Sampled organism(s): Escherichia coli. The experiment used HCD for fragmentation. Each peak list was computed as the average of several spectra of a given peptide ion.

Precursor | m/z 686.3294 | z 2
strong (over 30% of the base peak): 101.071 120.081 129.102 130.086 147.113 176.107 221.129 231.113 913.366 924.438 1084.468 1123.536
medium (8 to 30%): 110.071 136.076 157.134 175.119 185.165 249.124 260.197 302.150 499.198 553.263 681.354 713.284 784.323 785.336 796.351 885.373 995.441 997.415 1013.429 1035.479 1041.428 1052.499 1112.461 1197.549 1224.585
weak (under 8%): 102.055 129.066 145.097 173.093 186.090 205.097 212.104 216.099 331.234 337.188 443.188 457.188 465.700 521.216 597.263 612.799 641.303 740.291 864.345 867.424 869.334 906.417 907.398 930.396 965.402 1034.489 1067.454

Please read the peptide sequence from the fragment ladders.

With m/z 686.3294 and charge 2+, the precursor has a neutral mass of 1370.644 Da.

For the y series, read from the C-terminus and start from water plus a proton (19.018):
y1 147.113: +128.095 = K
y2 260.197: +113.084 = L/I
y3 331.234: +71.037 = A
y ion 867.424: +536.190 = a stretch that the mass alone does not identify
y ion 924.438: +57.014 = G
y ion 1052.499: +128.061 = Q
y ion 1123.536: +71.037 = A
y ion 1224.585: +101.049 = T
What is left from the last y ion to MH+: 147.07 = F

With a proton (1.007) as the starting point, the b ladder from the N-terminus reads:
b2 249.124: +248.117 = a gap consistent with F + T
b ion 713.284: +464.160 = a stretch that the mass alone does not identify
b ion 784.323: +71.039 = A
b ion 913.366: +129.043 = E
b ion 1041.428: +128.062 = Q
b ion 1112.461: +71.033 = A
Step from the last b ion to MH+ less water: 241.18 = a gap consistent with K + L/I

Between the cleavages of b 713.284 and y 867.424, by the precursor mass: 208.05 = a stretch that the mass alone does not identify

Together the steps give FTAQG<208.05>AEQALK, with each open stretch written as its mass. L stands for leucine or isoleucine, which have the same mass.

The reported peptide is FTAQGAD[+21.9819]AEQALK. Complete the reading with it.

208.05 = AD[+21.9819] (calculated 208.046)
Whole peptide: calculated 1370.644 Da, measured 1370.644.

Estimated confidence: almost certain, 99%
Peak identities: 101.071: imm Q, 102.055: imm E, 120.081: imm F, 129.066: internal GA, 129.102: y1-18, 130.086: y1-17, 145.097: internal TA-28, 147.113: y1, 173.093: internal TA, 186.090: internal QG, 221.129: a2, 231.113: b2-18, 249.124: b2, 260.197: y2, 302.150: b3-18, 331.234: y3, 553.263: y11-18^2, 612.799: y12^2, 713.284: b7, 784.323: b8, 867.424: y8, 885.373: a9, 913.366: b9, 924.438: y9, 1013.429: a10, 1034.489: y10-18, 1035.479: y10-17, 1041.428: b10, 1052.499: y10, 1084.468: a11, 1112.461: b11, 1123.536: y11, 1224.585: y12